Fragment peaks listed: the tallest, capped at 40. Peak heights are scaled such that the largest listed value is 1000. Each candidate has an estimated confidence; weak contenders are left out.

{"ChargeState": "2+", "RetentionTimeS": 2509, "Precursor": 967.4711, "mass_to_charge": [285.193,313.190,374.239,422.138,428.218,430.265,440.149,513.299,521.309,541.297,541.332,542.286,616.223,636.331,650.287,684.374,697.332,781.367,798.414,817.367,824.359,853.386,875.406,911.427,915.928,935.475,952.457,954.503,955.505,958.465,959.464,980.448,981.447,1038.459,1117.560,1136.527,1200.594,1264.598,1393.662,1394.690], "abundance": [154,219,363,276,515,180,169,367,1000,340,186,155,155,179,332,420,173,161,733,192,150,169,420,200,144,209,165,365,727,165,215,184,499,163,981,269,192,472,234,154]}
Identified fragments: 374.239 y3, 521.309 y4, 684.374 y5, 798.414 y6, 954.503 y8, 1117.560 y9, 1264.598 y10, 1393.662 y11, 697.332 y11^2+, 875.406 y14^2+, 313.190 b3, 428.218 b4, 541.297 b5, 817.367 b7, 980.448 b8, 1136.527 b10, 285.193 a3, 513.299 a5, 935.475 parent-64^2+, 958.465 parent-18^2+, 422.138 int(EM(ox)Y-18), 440.149 int(EM(ox)Y)
Likeliest peptide: IAQDLEM(ox)YGVNYFNIK (prob. 99%)
Chemical formula: C88H132N20O27S; Calculated mass: 1932.9292 Da; Share of listed intensity explained: 67%; Bond coverage: 11 of 15; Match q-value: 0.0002; Observed mass: 1932.928 Da

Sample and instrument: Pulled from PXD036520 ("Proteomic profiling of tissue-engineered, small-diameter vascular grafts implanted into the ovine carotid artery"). The origin of the sample is Ovis aries. The proteins were cleaved with trypsin. Instrument: timsTOF Pro.